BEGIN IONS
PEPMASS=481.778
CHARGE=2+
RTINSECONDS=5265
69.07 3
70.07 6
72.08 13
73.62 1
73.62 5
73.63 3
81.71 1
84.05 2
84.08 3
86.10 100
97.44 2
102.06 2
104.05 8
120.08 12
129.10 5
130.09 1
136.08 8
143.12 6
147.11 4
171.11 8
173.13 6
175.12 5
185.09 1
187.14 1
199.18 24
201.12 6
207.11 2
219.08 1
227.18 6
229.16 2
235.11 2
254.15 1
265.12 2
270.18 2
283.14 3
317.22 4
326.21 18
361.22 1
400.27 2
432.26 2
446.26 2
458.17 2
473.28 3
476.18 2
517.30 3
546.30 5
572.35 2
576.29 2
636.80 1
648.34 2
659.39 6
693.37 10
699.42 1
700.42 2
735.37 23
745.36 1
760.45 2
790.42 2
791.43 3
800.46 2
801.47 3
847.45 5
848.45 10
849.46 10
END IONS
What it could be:
- IGVFNASVR (probable, 95%)
Modifications: none | Chemical formula: C43H71N13O12 | Monoisotopic mass: 961.5345 Da | Intensity explained: 45% | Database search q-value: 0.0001 | Protein: Ras-related protein Rab-23 (Rab23, Q9D4I9) | Observed mass: 961.541 Da | Order not shown by the fragments: S7-V8
Interpreted peaks: 175.12 = y1, 361.22 = y3, 432.26 = y4, 546.30 = y5, 693.37 = y6, 849.46 = y8, 171.11 = b2, 270.18 = b3, 143.12 = a2, 72.08 = Imm-V, 86.10 = Imm-L/I, 120.08 = Imm-F

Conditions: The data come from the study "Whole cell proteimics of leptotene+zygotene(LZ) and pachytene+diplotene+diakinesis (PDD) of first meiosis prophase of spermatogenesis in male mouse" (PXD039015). Source organism: Mus musculus. Digestion protease: trypsin. Fragment spectra were generated by HCD and measured on Q Exactive Plus.